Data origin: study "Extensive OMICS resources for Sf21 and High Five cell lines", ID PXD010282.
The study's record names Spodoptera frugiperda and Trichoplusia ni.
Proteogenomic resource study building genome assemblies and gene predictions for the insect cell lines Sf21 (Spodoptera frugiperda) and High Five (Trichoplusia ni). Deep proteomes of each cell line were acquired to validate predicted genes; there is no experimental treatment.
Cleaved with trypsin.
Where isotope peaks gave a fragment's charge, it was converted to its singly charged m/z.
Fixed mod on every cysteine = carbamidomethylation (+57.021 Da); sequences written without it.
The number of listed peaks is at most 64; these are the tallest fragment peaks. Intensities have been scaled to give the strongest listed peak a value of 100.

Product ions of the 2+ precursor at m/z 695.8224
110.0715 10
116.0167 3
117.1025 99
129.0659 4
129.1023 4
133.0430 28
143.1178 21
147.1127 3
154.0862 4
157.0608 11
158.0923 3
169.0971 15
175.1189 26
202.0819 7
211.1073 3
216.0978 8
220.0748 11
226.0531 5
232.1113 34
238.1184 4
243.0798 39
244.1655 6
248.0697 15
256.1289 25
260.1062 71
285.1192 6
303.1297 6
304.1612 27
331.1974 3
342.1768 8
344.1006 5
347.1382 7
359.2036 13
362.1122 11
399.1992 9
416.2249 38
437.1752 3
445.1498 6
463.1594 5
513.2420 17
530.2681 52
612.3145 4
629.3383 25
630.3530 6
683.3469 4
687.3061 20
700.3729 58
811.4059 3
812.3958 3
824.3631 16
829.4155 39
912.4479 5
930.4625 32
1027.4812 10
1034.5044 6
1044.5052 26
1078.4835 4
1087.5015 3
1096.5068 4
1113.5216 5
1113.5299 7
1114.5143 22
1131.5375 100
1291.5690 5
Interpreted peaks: {"175.12": "y1 +R", "359.20": "y3 +PS", "416.22": "y4 +G", "530.27": "y5 +N", "629.34": "y6 +V", "700.37": "y7 +A", "829.42": "y8 +E", "930.46": "y9 +T", "1044.51": "y10 +N", "1131.54": "y11 +S", "1291.57": "y12 +C", "260.11": "b2 +VC", "347.14": "b3 +S", "158.09": "y1-NH3", "342.18": "y3-NH3", "399.20": "y4-NH3", "513.24": "y5-NH3", "612.31": "y6-NH3", "683.35": "y7-NH3", "811.41": "y8-H2O", "812.40": "y8-NH3", "912.45": "y9-H2O", "1027.48": "y10-NH3", "1113.53": "y11-H2O", "1114.51": "y11-NH3", "232.11": "a2", "687.31": "precursor-NH3^2", "202.08": "internal SN", "216.10": "internal NT", "220.07": "internal CS-CO", "248.07": "internal CS", "285.12": "internal SNT-H2O", "303.13": "internal SNT", "344.10": "internal CSN-H2O", "362.11": "internal CSN", "463.16": "internal CSNT", "133.04": "imm C(cam)"}
Best hit: VCSNTEAVNGPSR (confidence 0.99)
Formula: C54H91N19O22S
Calculated monoisotopic mass: 1389.6307 Da
Bond coverage: 11 of 12
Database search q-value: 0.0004
Protein match: Serine/threonine-protein phosphatase 4 regulatory subunit 3 isoform X1 (LOC118282045, A0A9R0DKW5)
Position in protein: 722-734
Species: Spodoptera frugiperda
Measured neutral mass: 1389.630 Da
Residues whose order the peaks leave open: P11-S12